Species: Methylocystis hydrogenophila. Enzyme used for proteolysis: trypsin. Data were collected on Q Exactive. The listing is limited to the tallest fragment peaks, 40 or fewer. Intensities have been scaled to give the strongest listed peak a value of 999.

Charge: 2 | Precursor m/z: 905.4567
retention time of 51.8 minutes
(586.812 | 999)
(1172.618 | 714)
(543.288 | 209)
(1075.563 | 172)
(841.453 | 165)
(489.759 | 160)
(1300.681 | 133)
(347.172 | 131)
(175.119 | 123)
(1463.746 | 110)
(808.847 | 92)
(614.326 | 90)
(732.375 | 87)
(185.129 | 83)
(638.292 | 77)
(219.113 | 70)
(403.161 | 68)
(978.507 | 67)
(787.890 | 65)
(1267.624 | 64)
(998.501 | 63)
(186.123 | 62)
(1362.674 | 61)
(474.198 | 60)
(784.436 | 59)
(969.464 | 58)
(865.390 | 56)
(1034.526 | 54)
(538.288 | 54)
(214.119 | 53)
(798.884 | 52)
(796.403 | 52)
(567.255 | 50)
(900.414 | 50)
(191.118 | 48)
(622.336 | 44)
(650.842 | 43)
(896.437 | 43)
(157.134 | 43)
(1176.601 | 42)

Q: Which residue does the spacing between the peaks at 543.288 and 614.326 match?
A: The match is alanine (A): gap 71.038, residue mass 71.037.

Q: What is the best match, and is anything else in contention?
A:
- AFQYGAPPHGGIAPGVDR | very strong, 99%

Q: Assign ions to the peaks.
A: 175.119 is y1, 543.288 is y5, 614.326 is y6, 784.436 is y8, 841.453 is y9, 978.507 is y10, 489.759 is y10^2+, 1075.563 is y11, 538.288 is y11^2+, 1172.618 is y12, 586.812 is y12^2+, 622.336 is y13^2+, 1300.681 is y14, 650.842 is y14^2+, 1463.746 is y15, 732.375 is y15^2+, 796.403 is y16^2+, 219.113 is b2, 347.172 is b3, 567.255 is b5, 638.292 is b6, 969.464 is b9, 1267.624 is b13, 787.890 is y16-17^2+, 191.118 is a2, 157.134 is int. IA-28, 185.129 is int. IA

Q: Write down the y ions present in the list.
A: y1, y5, y6, y8, y9, y10, y11, y12, y13, y14, y15 and y16.

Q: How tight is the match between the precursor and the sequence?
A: Error in ppm: +1.7 (calculated m/z 905.4552).